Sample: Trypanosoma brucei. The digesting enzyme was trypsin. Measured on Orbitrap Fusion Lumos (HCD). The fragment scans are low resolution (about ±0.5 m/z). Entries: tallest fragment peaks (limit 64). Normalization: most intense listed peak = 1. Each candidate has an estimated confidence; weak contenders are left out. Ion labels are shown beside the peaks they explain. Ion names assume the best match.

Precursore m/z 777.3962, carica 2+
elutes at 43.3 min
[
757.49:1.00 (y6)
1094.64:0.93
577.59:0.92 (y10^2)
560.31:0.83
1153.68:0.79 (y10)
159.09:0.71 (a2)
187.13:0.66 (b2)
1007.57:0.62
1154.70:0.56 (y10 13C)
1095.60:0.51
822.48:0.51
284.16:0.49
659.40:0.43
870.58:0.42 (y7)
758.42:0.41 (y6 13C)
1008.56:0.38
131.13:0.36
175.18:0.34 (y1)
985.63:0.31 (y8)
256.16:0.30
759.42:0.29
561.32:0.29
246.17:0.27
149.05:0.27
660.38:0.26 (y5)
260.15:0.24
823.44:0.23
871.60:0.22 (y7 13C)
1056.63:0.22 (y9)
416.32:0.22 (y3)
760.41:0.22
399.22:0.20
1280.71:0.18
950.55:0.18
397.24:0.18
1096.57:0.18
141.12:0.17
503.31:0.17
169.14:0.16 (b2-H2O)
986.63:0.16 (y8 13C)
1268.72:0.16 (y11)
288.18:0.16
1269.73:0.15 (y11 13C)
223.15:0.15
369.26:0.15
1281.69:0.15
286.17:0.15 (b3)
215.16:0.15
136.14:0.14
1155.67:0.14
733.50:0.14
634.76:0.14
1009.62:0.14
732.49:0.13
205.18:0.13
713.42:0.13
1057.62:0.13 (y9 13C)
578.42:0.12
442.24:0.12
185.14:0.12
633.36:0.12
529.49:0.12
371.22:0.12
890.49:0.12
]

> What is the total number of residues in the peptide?
14 residues in total.

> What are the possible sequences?
GEVDPADLPEDLKR (confidence 0.99)